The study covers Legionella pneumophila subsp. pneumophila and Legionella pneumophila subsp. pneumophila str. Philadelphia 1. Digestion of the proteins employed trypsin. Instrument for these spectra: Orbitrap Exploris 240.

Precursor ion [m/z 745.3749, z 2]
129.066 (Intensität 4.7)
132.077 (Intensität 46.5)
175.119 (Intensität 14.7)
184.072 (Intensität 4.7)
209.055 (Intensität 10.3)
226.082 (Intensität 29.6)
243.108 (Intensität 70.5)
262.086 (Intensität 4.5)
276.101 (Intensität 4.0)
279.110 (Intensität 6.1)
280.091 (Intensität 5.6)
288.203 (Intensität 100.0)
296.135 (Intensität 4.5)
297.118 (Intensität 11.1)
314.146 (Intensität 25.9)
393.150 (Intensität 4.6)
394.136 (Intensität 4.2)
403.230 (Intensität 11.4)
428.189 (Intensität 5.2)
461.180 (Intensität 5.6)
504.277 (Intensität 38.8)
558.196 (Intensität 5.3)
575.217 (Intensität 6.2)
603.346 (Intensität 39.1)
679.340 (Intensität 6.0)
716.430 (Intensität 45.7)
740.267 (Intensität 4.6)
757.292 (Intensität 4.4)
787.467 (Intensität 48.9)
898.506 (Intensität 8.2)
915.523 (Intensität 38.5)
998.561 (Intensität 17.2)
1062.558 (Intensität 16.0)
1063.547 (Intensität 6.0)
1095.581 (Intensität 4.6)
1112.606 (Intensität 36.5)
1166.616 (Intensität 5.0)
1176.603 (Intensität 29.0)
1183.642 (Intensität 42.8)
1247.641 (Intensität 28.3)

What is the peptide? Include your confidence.
NQANM(+15.99)QALVTDLR, firm, 99%

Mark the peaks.
175.119 is y1; 226.082 is b2-NH3; 243.108 is b2; 262.086 is NM(+15.99) internal; 276.101 is M(+15.99)Q internal; 288.203 is y2; 296.135 is b3-H2O; 297.118 is b3-NH3; 314.146 is b3; 403.230 is y3; 428.189 is b4; 461.180 is QANM(+15.99) internal; 504.277 is y4; 558.196 is b5-NH3; 603.346 is y5; 716.430 is y6; 757.292 is b7-NH3; 787.467 is y7; 898.506 is y8-NH3; 915.523 is y8; 998.561 is y9-CH4SO; 1062.558 is y9; 1112.606 is y10-CH4SO; 1176.603 is y10; 1183.642 is y11-CH4SO; 1247.641 is y11

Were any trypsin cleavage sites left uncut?
The peptide contains none.

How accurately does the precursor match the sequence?
Theory gives m/z 745.3750; the error is then -0.2 ppm.

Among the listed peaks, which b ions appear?
b2, b3 and b4.